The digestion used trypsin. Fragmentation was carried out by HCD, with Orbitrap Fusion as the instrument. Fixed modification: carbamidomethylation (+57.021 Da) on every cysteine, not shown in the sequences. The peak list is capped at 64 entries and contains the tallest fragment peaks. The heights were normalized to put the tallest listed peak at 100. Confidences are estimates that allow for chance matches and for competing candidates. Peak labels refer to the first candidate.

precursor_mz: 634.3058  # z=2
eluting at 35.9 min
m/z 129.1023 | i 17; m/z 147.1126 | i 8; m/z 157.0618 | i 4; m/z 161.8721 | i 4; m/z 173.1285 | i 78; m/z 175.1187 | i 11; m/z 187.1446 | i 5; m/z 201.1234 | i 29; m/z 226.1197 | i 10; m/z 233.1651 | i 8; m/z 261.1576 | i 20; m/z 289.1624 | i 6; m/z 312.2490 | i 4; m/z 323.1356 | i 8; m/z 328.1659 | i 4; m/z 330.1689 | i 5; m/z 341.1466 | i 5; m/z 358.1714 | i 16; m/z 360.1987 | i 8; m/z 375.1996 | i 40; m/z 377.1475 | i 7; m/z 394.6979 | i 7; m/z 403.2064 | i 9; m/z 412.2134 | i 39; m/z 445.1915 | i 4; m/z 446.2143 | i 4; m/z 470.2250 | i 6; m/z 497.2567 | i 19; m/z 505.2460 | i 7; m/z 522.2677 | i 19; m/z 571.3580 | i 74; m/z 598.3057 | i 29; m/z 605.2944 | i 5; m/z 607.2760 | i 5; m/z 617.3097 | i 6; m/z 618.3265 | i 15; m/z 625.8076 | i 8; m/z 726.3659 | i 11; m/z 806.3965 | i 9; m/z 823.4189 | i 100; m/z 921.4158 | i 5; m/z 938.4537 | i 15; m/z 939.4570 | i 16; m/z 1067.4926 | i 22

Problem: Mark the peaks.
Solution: y1+ (175.1187); y2+ (289.1624); y3+ (360.1987); y4+ (497.2567); y5+ (598.3057); y6+ (726.3659); y7+ (823.4189); y7++ (412.2134); y8+ (938.4537); y9+ (1067.4926); b2+ (201.1234); b3+ (330.1689); b4+ (445.1915); y7-NH3+ (806.3965); y7-H2O++ (403.2064); y8-NH3+ (921.4158); a2+ (173.1285); internal PQ (226.1197); internal DPQ (341.1466); y8+ isotope (939.4570)

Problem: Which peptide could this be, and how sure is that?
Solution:
- SLEDPQTHANR: 99%

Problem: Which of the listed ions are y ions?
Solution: y1, y2, y3, y4, y5, y6, y7, y8 and y9.

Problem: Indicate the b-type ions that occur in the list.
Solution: b2, b3 and b4.

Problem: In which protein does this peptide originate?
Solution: Heat shock protein HSP 90-alpha (HSP90AA1, P07900), residues 677 to 687.

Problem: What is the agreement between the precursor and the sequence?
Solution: Since the calculated m/z is 634.3049, the error works out to +1.4 ppm.